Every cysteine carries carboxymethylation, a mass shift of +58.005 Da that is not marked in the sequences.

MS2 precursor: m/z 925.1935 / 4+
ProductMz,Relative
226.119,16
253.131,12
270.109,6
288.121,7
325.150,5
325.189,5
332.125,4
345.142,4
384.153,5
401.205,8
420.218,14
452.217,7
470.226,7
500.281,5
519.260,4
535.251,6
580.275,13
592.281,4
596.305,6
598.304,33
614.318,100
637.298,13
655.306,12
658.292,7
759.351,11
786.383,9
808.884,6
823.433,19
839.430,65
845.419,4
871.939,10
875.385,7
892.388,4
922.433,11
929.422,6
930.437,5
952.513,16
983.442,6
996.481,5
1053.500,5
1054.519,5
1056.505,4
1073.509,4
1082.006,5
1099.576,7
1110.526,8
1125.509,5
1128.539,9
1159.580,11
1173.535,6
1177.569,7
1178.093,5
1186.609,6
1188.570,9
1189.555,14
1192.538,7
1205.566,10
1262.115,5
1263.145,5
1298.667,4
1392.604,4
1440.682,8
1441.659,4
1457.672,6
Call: TGDAGPVGPP(+15.99)GPP(+15.99)GPPGP(+15.99)PGPPSGGFDFSFLPQP(+15.99)PQEK (0.15) / TGDAGPVGPP(+15.99)GP(+15.99)PGPPGPP(+15.99)GPPSGGFDFSFLPQP(+15.99)PQEK (0.15)
Observed mass: 3696.745 Da
Peak assignments, taking the likeliest candidate: y(5) = 614.318, y(7) = 839.430, y(7)^2 = 420.218, y(8) = 952.513, y(9) = 1099.576, y(10) = 1186.609, b(4) = 345.142, b(8) = 655.306, b(11) = 922.433, b(14) = 1189.555, b(17) = 1440.682, y(5)-18 = 596.305, b(5)-18 = 384.153, b(7)-18 = 580.275, b(8)-18 = 637.298, internal-PQ = 226.119, internal-GPP(+15.99)G = 325.150, internal-AGPV = 325.189, internal-PP(+15.99)GPPG = 519.260, internal-PP(+15.99)GPP(+15.99)G = 535.251

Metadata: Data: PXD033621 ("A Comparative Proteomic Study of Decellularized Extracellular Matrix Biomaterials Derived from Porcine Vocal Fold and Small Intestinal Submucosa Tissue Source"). The material is from Sus scrofa. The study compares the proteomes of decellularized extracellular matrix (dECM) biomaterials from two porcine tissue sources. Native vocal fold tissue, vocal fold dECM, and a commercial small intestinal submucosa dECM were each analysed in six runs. Vocal fold dECM made by NaCl lysis, nuclease and isopropanol washes, then cryomilling. Lysates run as a single stacking gel band, reduced with DTT, alkylated with iodoacetic acid, trypsin digested. Nano-LC C18 3 h gradient, Orbitrap Fusion, HCD top speed. Conditions of this sample: material: vocal fold; treatment: decellularized. The proteins underwent trypsin digestion. Instrument for these spectra: Orbitrap Fusion.